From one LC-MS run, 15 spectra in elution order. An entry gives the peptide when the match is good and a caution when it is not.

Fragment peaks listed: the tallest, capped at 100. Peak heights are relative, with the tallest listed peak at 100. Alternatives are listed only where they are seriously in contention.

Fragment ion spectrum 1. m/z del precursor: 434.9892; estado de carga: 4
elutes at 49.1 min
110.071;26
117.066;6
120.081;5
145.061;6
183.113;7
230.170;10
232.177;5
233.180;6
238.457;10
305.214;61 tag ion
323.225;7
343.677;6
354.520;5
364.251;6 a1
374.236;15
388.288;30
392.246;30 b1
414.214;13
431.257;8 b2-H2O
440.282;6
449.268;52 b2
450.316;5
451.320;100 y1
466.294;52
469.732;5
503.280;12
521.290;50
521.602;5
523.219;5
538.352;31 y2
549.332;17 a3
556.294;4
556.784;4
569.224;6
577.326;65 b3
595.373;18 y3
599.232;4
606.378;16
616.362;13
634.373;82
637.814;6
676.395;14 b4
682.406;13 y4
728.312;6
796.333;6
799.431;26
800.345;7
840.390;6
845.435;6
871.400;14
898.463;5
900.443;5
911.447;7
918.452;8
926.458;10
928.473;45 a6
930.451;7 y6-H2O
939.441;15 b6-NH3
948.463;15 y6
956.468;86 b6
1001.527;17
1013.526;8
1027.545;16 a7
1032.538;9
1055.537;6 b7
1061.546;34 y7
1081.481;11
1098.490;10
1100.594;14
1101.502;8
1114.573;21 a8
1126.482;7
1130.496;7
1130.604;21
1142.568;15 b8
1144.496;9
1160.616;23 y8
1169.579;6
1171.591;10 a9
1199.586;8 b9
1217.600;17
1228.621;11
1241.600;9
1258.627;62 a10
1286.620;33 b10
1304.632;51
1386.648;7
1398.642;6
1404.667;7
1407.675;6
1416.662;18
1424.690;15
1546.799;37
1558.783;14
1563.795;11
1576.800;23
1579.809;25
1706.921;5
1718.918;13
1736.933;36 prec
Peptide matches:
1. [TMTpro]-SGQVLEVSGSK[TMTpro] with a calcium ion in place of two protons (+37.947 Da); the site is not settled, 0.90
Source protein: V-type proton ATPase subunit B, brain isoform (Atp6v1b2, P62815)

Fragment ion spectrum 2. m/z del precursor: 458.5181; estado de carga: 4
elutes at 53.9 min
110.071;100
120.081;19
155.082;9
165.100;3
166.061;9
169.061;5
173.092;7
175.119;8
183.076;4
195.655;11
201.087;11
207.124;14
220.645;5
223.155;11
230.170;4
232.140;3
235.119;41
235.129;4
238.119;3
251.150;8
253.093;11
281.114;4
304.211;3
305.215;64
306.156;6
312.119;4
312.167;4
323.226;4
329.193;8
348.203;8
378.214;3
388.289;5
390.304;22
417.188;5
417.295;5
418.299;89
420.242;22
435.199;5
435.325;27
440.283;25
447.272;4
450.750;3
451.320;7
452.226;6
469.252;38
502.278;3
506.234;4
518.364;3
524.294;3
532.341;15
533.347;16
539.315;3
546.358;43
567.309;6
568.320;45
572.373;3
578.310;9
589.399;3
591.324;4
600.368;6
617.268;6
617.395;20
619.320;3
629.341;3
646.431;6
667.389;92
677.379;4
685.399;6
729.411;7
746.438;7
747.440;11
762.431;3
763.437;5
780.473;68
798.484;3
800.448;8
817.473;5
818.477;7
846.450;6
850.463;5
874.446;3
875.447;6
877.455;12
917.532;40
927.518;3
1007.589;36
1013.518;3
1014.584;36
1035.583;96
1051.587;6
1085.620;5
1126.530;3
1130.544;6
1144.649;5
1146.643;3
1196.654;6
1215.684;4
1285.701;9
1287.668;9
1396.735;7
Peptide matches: unknown

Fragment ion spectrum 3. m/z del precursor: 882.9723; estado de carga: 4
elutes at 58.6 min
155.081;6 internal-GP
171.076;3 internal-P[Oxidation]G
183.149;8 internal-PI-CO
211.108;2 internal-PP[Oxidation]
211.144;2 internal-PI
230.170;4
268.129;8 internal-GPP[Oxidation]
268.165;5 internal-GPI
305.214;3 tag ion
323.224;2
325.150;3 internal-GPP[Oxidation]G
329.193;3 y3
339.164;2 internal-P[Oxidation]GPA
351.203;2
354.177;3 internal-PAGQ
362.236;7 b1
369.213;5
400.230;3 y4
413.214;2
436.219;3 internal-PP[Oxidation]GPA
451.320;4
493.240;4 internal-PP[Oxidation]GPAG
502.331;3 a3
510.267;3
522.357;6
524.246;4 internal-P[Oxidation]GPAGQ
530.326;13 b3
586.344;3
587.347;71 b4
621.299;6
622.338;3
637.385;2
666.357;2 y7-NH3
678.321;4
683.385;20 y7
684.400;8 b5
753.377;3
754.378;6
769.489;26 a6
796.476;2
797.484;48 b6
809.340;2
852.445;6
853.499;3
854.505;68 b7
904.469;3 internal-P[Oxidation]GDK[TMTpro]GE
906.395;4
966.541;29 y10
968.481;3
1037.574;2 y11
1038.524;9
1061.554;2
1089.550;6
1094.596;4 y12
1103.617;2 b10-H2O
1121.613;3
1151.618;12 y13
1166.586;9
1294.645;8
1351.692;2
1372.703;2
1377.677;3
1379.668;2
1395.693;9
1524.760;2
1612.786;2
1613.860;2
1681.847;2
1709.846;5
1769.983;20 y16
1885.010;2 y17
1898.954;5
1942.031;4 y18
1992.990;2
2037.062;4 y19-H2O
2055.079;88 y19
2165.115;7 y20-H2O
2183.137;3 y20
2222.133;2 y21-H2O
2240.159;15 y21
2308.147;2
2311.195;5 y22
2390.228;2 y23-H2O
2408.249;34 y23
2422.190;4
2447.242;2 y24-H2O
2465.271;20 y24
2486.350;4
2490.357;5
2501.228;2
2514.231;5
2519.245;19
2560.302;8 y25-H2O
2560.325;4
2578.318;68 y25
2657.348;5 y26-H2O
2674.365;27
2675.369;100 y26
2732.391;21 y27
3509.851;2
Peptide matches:
1. [TMTpro]-GPAGPIGPP[Oxidation]GPAGQP[Oxidation]GDK[TMTpro]GEGGAP[Oxidation]GLP[Oxidation]GIAGPR, 0.75

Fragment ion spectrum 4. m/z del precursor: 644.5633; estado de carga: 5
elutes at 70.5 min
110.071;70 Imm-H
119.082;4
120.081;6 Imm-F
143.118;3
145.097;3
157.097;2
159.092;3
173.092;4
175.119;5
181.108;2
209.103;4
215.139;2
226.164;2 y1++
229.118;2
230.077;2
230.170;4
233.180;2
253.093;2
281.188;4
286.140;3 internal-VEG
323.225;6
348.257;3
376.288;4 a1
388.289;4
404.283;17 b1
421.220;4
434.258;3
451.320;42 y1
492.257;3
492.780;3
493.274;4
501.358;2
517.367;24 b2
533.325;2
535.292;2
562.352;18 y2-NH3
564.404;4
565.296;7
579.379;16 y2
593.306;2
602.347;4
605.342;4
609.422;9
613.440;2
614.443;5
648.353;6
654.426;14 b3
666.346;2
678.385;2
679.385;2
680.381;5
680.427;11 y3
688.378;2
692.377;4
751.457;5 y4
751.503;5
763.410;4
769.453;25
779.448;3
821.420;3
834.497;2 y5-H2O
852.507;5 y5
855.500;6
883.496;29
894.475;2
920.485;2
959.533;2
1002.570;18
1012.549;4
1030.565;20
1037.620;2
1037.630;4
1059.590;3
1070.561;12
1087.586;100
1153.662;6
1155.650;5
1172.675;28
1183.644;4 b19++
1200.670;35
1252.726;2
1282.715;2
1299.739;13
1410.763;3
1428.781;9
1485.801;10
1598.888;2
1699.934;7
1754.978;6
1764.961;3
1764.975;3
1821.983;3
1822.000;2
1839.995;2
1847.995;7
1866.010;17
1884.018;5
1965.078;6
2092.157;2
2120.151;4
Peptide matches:
1. [TMTpro]-VIHENFGIVEGLMTTVHAITATQK[TMTpro] selected as M+1, 0.90
Intensity explained: 30%
Source protein: glyceraldehyde-3-phosphate dehydrogenase (phosphorylating) (AABR07025010.1, D3ZGY4)

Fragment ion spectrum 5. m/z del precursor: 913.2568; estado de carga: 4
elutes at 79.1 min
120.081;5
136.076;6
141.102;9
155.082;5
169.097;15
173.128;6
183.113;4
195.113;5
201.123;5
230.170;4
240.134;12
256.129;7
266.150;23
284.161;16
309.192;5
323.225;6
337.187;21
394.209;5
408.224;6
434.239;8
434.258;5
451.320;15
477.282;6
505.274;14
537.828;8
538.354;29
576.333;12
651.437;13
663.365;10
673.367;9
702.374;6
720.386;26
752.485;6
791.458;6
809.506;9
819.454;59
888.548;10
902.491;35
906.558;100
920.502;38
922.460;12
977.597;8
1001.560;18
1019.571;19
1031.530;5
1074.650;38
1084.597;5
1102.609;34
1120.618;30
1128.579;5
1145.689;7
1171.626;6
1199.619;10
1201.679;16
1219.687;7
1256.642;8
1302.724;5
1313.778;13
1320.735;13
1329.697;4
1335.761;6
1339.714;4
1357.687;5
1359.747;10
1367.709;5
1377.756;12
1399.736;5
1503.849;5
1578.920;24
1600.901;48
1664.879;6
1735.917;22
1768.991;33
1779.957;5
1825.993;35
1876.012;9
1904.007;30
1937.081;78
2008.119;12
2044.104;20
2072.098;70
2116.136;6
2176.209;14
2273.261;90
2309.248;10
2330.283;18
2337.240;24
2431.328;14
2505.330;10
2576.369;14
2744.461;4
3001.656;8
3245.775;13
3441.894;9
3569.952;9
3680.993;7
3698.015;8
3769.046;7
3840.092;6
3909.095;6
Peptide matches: unidentified

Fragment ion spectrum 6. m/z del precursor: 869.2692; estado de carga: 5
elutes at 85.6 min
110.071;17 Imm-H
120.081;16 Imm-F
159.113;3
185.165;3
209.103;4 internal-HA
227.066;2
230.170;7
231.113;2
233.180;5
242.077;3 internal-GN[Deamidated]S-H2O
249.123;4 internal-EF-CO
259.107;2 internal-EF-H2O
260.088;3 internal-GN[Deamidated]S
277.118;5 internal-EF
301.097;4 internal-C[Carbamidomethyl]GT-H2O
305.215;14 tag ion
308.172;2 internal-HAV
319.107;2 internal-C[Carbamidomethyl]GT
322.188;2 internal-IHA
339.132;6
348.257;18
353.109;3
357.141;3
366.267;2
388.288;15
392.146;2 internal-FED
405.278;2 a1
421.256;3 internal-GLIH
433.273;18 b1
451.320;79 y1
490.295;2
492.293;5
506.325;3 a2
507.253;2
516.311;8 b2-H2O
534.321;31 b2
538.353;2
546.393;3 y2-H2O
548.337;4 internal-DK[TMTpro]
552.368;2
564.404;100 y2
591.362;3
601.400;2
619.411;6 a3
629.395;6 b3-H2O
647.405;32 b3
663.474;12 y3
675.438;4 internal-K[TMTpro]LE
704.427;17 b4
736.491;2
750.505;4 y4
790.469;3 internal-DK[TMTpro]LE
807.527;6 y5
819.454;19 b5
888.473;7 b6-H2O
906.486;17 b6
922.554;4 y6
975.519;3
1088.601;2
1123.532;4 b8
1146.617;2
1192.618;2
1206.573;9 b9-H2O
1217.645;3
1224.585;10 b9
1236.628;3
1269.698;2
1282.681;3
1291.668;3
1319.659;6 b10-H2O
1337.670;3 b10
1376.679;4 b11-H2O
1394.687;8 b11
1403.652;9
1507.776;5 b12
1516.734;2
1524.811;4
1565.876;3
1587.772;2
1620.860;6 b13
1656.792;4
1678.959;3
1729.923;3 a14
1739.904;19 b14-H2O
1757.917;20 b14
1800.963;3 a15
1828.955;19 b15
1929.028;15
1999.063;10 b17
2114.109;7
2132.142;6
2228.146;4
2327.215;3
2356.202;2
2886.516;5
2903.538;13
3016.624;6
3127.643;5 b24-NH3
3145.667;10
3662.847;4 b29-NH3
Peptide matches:
1. [TMTpro]-QTIGN[Deamidated]SC[Carbamidomethyl]GTIGLIHAVANNQDK[TMTpro]LEFEDGSVLK[TMTpro], 0.99
Precursor error: -0.0 ppm
Intensity explained: 74%
Source protein: Ubiquitin carboxyl-terminal hydrolase isozyme L1 (Uchl1, Q00981)

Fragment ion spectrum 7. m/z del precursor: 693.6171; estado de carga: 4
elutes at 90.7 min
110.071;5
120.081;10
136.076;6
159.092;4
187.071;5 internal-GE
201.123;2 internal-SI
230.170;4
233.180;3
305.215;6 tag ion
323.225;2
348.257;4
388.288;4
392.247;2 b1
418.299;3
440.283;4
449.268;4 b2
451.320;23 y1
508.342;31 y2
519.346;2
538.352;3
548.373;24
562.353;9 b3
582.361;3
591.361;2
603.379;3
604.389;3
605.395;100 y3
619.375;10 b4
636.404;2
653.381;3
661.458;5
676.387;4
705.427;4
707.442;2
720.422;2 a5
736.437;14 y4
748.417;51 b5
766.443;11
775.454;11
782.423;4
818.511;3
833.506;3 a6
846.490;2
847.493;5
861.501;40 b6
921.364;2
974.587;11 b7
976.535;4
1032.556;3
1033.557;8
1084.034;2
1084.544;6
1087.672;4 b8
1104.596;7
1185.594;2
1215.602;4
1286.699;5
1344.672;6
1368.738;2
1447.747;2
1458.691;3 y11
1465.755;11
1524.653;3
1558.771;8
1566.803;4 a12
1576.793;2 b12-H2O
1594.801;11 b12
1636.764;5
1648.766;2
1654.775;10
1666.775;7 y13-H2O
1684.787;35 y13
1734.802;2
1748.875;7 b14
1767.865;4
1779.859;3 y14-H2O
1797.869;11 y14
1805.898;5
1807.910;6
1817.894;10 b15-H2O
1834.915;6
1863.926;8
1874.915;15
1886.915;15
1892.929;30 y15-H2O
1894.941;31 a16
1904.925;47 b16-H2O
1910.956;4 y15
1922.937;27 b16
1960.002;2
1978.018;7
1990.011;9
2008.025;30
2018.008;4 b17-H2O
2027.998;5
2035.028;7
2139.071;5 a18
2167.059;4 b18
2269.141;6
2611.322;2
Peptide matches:
1. [TMTpro]-SGLGELILPENEPGSSIMPGK[TMTpro] and a calcium ion in place of two protons (+37.947 Da), position not fixed by the fragments, 0.90
Source protein: Fumarate hydratase, mitochondrial (Fh, P14408)

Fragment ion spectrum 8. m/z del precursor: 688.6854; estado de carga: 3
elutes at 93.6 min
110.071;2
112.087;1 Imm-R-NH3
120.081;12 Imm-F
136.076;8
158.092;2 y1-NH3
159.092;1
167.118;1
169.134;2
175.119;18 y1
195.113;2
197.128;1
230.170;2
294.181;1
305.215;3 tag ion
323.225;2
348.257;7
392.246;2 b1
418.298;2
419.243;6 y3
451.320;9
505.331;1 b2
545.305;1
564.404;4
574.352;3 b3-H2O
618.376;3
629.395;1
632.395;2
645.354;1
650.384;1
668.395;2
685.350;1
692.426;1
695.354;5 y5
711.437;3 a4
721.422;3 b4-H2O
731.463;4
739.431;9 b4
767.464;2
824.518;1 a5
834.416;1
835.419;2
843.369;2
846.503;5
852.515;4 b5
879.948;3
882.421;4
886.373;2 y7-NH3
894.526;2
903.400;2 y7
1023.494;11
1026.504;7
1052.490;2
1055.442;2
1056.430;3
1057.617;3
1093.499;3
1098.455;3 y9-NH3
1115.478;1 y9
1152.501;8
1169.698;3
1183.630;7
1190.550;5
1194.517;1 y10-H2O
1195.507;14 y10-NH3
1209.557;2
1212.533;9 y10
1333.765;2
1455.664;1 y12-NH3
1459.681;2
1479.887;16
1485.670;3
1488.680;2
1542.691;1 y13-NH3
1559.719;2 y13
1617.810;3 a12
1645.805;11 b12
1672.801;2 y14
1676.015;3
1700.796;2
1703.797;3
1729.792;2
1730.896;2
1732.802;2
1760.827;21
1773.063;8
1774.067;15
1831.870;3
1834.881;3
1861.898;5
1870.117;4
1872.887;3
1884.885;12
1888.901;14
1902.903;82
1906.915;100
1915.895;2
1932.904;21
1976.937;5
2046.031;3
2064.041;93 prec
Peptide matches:
1. [TMTpro]-SISFIPPDGEFELMR + a sodium ion in place of a proton (+21.982 Da) (site open), 0.90
Source protein: AP-2 complex subunit mu (Ap2m1, P84092)

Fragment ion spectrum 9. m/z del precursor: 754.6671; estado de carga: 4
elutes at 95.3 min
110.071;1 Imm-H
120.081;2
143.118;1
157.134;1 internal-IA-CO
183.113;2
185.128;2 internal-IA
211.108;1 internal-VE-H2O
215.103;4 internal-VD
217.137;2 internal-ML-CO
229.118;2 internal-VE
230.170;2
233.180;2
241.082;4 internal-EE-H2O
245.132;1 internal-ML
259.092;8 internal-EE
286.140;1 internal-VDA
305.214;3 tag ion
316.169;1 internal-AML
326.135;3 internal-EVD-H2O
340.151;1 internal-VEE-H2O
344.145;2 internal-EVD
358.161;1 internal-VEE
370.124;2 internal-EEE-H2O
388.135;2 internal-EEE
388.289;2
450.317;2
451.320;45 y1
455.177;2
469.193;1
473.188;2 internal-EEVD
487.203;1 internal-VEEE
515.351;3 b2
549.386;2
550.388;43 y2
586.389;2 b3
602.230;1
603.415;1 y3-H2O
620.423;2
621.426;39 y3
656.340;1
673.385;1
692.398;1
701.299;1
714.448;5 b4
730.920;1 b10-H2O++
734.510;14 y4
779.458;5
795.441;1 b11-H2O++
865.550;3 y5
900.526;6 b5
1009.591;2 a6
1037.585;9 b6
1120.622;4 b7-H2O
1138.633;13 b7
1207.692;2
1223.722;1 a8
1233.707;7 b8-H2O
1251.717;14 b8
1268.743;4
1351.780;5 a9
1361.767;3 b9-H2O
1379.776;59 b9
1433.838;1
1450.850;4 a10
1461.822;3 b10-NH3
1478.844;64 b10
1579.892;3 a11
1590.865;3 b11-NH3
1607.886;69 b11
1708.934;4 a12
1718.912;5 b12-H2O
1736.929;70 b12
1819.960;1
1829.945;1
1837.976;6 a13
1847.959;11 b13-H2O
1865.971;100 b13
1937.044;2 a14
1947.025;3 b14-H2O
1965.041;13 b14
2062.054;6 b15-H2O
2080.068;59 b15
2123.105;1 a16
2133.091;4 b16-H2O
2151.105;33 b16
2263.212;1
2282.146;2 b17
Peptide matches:
1. [TMTpro]-PIAQWHTLQVEEEVDAMLAVK[TMTpro], 0.98
Precursor error: -0.1 ppm
Intensity explained: 95%
Source protein: Synaptotagmin-1 (Syt1, P21707)

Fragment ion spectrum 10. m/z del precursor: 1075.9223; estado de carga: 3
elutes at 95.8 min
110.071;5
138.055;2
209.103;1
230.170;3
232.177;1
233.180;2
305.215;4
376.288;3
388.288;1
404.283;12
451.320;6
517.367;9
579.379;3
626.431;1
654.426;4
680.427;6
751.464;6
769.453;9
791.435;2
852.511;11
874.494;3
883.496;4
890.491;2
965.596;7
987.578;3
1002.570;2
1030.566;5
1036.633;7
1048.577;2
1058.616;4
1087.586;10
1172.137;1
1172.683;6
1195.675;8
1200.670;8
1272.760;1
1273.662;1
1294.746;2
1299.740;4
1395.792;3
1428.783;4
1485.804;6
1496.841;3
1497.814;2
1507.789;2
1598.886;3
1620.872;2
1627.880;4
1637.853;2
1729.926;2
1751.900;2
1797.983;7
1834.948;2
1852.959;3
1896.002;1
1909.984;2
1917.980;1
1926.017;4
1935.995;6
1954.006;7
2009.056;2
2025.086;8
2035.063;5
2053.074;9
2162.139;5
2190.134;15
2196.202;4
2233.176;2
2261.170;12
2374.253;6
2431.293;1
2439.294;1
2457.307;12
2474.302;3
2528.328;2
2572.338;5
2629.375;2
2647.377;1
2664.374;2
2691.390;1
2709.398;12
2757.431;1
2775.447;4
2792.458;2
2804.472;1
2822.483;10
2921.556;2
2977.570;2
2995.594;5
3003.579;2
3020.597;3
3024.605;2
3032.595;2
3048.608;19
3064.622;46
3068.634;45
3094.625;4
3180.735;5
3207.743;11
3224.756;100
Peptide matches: no reliable match

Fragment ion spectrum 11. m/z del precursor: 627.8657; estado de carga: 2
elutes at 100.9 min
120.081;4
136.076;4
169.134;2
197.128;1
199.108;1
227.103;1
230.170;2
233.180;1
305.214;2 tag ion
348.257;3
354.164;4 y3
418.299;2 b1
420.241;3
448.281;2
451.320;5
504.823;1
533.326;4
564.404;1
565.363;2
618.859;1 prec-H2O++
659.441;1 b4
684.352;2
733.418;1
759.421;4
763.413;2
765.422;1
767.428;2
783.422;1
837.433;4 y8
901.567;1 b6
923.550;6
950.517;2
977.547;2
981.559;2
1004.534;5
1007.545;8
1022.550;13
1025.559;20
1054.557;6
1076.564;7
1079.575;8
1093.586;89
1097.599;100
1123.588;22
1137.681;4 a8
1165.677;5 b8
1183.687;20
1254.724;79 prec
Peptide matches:
1. [TMTpro]-LGLALELEA plus a sodium ion in place of a proton (+21.982 Da), site not determined, 0.40

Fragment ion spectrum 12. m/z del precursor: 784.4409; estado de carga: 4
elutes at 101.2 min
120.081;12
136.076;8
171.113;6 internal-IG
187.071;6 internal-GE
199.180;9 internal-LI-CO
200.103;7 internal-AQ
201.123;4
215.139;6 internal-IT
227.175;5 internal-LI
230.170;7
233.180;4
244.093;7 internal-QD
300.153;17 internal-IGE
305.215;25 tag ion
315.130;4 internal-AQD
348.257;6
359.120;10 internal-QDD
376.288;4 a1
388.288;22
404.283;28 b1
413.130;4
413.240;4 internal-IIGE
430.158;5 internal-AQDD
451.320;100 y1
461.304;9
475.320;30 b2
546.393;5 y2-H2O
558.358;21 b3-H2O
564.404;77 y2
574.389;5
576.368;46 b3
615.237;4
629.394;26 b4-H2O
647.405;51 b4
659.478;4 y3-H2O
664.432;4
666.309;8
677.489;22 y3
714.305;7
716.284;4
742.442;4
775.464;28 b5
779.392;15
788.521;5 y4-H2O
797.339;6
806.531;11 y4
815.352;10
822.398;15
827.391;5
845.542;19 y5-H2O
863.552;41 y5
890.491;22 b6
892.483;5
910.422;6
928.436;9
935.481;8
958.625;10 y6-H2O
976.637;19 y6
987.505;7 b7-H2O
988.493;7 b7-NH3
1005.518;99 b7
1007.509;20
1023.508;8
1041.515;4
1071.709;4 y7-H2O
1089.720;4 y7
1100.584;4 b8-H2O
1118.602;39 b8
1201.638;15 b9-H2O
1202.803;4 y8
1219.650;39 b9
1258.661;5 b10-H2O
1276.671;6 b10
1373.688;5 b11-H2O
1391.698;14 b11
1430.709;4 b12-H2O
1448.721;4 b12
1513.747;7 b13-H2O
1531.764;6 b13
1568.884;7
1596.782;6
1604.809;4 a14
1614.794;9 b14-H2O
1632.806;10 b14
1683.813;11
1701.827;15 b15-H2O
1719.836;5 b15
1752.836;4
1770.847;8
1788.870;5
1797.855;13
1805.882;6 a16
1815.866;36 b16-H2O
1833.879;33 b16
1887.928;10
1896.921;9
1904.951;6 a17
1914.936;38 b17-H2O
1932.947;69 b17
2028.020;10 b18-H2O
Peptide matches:
1. [TMTpro]-VATAQDDITGDGT[Dehydrated]TSNVLIIGELLK[TMTpro], 0.55
2. [TMTpro]-VATAQDDITGD[Dehydrated]GTTSNVLIIGELLK[TMTpro], 0.15
3. [TMTpro]-VATAQDDITGDGTT[Dehydrated]SNVLIIGELLK[TMTpro], 0.10
Too few site-determining ions to place the modification firmly.

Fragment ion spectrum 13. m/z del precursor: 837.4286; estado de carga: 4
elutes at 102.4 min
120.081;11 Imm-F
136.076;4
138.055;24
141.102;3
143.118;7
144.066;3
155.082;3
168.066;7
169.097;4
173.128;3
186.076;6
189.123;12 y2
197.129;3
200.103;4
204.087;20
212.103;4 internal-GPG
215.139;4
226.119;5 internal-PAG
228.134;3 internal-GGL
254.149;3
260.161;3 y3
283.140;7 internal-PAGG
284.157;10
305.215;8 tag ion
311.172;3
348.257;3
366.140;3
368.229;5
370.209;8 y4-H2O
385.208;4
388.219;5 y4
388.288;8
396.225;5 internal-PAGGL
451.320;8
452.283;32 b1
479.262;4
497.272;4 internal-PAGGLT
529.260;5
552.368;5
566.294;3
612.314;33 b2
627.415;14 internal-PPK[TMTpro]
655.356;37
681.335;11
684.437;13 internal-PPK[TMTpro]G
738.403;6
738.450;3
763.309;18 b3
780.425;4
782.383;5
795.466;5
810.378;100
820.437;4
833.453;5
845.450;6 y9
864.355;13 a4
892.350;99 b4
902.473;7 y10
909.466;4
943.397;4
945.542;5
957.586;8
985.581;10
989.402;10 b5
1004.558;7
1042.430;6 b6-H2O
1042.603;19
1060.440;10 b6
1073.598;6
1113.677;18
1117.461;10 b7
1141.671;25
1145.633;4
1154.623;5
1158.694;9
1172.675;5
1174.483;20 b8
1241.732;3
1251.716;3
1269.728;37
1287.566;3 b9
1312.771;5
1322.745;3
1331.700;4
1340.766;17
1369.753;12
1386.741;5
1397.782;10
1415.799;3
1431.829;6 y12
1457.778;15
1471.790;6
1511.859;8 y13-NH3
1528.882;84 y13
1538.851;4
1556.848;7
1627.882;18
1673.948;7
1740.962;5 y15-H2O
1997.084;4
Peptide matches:
1. [TMTpro]-FC[Carbamidomethyl]C[Trioxidation]EPAGGLTSLTEPPK[TMTpro]GPGFGVQAGL, 0.90
Precursor error: -0.5 ppm
Intensity explained: 43%
Source protein: NADH dehydrogenase [ubiquinone] flavoprotein 2, mitochondrial (Ndufv2, P19234)

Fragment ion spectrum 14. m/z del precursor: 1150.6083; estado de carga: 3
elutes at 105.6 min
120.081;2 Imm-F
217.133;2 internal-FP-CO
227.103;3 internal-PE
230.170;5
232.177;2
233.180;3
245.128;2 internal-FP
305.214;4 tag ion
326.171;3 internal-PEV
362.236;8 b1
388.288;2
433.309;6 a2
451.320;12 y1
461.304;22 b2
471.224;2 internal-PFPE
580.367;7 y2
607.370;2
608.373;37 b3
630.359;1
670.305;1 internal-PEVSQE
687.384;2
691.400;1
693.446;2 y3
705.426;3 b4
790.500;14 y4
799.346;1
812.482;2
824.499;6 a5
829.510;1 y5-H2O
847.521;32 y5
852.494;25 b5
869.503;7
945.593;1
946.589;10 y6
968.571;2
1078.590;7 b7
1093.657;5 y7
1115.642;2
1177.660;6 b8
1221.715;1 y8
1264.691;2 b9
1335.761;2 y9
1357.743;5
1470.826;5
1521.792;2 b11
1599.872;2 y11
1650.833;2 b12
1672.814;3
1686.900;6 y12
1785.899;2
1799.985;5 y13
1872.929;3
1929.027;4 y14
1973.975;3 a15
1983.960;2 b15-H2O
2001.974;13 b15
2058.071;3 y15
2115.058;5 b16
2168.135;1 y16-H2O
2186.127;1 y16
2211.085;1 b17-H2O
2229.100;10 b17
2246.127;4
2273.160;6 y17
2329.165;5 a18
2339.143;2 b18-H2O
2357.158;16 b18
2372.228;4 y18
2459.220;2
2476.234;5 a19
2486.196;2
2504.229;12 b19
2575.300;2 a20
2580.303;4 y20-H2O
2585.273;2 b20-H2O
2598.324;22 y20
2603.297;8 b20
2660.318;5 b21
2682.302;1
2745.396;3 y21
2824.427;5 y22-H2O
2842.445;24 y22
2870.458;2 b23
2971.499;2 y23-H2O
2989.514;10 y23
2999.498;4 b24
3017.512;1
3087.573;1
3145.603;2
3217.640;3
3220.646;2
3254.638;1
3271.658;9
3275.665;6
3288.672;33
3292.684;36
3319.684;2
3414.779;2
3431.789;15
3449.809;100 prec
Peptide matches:
1. [TMTpro]-GVFPFPEVSQEELSEINQFVGPLEK[TMTpro] and a sodium ion in place of a proton (+21.982 Da), position not fixed by the fragments, 0.90
Source protein: Complex I assembly factor ACAD9, mitochondrial (Acad9, B1WC61)

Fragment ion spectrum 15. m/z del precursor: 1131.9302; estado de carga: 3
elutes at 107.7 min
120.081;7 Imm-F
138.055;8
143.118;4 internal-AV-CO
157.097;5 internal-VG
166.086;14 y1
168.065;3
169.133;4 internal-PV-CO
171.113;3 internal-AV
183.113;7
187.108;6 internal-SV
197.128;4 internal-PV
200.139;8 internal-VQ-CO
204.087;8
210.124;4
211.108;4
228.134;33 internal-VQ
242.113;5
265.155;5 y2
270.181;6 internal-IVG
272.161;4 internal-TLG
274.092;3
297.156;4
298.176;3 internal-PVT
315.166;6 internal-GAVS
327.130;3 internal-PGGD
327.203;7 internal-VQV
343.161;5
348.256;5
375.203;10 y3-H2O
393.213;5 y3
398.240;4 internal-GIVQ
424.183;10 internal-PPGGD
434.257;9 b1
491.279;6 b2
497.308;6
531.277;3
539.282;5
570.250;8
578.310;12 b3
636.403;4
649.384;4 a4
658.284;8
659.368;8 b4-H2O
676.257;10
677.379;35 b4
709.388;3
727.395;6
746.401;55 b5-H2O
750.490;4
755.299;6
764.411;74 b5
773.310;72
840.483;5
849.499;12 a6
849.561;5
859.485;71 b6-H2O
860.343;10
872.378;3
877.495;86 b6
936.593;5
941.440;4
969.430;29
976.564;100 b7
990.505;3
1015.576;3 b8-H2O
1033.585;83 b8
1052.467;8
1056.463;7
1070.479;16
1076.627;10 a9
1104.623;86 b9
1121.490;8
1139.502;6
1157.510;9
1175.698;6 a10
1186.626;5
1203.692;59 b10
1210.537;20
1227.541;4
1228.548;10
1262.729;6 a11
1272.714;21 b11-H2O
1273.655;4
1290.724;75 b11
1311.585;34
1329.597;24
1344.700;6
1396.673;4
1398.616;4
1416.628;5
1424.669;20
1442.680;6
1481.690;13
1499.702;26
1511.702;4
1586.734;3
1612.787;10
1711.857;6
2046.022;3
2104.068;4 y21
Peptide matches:
1. [TMTpro]-EGSVSIVGAVSPPGGDFSDPVTSATLGIVQVF, 0.90
Precursor error: +0.3 ppm
Intensity explained: 65%
Source protein: V-type proton ATPase catalytic subunit A (Atp6v1a, A0A1W2Q641)

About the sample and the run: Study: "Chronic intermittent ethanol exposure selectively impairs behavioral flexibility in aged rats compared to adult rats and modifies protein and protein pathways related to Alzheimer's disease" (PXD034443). Organism(s): Rattus norvegicus. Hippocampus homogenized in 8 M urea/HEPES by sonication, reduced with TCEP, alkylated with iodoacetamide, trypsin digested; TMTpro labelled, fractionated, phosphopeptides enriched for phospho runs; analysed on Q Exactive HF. Sample details: material: hippocampus; time: aged (70 weeks old at start); tmt mix: ethanol gavage and water gavage rats; fraction: 3. Proteins were digested with trypsin. The experiment used Q Exactive HF as its mass spectrometer.